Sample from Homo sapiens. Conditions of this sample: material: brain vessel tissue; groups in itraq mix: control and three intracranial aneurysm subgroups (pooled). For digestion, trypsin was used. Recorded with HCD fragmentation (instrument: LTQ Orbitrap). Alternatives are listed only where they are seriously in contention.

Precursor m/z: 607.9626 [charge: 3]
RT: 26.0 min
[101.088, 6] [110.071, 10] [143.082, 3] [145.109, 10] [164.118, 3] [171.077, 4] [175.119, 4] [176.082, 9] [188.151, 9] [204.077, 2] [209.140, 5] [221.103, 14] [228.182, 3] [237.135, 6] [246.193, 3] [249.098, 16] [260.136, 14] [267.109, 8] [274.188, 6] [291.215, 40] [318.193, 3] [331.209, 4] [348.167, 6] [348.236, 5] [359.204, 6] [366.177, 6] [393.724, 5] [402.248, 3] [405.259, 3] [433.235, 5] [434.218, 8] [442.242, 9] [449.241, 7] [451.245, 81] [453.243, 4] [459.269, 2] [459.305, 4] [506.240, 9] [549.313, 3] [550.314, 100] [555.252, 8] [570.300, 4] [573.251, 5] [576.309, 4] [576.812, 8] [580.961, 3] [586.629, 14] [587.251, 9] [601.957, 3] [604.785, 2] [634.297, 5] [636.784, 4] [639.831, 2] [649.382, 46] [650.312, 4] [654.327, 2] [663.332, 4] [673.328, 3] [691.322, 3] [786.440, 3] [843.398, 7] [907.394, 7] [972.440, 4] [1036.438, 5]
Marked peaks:
291.22  y1
451.25  y2
550.31  y3
649.38  y4
786.44  y5
393.72  y5++
260.14  b1
359.20  b2
506.24  b3
634.30  b4
691.32  b5
907.39  b7
1036.44  b8
587.25  b9++
636.78  b10++
274.19  y1-NH3
433.24  y2-H2O
434.22  y2-NH3
449.24  y6-H2O++
650.31  y10-NH3++
442.24  b3-CH4SO
570.30  b4-CH4SO
843.40  b7-CH4SO
972.44  b8-CH4SO
331.21  a2
586.63  parent-CH4SO+++
601.96  parent-H2O+++
209.14  int(HV-CO)
237.14  int(HV)
249.10  int(EH-H2O)
267.11  int(EH)
348.17  int(EHV-H2O)
366.18  int(EHV)
110.07  immonium H
145.11  intact tag
Interpretation: [+144.1021]-DVM[+15.9949]QGTDEHVVC[+57.0215]K[+144.1021] (prob. 99%)
Mods: an iTRAQ 4-plex tag on the N-terminus, oxidation on M3, carbamidomethylation on C12 and an iTRAQ 4-plex tag on K13
Calculated mass: 1820.8641 Da
Share of listed intensity explained: 79%
Bond coverage: 11 of 12
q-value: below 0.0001
Protein match: Immunoglobulin heavy constant mu (IGHM, P01871)
Position in protein: 77-89
Protein's organism: Homo sapiens
Observed mass: 1820.866 Da
Order not fixed by the main ion series: T6-D7